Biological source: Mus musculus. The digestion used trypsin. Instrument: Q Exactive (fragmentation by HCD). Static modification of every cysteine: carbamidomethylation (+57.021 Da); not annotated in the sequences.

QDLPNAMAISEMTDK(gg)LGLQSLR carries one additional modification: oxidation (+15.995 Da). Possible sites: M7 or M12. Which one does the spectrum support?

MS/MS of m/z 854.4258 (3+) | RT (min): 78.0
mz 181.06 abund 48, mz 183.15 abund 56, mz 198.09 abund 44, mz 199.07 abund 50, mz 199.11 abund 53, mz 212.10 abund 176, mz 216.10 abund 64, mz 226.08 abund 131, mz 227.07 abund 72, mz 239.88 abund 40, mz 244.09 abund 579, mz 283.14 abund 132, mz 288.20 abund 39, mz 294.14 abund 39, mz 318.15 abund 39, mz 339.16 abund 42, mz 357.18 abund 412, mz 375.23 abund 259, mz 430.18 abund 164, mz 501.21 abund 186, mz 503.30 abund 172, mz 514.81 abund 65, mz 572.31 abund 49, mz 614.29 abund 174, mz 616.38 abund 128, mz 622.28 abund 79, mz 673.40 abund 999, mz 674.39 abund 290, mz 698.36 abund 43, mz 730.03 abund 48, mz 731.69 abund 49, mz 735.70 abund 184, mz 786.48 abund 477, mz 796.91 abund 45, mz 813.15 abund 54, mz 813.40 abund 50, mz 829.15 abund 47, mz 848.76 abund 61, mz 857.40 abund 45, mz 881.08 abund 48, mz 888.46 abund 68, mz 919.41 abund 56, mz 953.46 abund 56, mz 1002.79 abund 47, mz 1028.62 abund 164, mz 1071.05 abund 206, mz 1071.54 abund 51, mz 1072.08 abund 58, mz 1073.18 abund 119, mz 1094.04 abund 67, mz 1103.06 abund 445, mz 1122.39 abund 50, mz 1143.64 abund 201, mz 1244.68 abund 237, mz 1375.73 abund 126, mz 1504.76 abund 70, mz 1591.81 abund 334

The site turns out to be M7: QDLPNAM(ox)AISEMTDK(gg)LGLQSLR. On the basis of y11 at 1375.73, y12 at 1504.76 and y13 at 1591.81, the site that fits is M7, not M12.

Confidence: near certain, 99%
Peak assignments: 212.10 = internal-PN, 216.10 = a2, 226.08 = b2-H2O, 227.07 = b2-NH3, 244.09 = b2, 283.14 = internal-PNA, 288.20 = y2, 339.16 = b3-H2O, 357.18 = b3, 375.23 = y3, 430.18 = internal-PNAM(ox), 501.21 = internal-PNAM(ox)A, 503.30 = y4, 514.81 = y8 2+, 614.29 = internal-PNAM(ox)AI, 616.38 = y5, 622.28 = b6-NH3, 673.40 = y6, 735.70 = y19 3+, 786.48 = y7, 848.76 = precursor-NH3 3+, 888.46 = y15 2+, 953.46 = y16-NH3 2+, 1028.62 = y8, 1071.05 = y19-CH4SO 2+, 1103.06 = y19 2+, 1143.64 = y9, 1244.68 = y10, 1375.73 = y11, 1504.76 = y12, 1591.81 = y13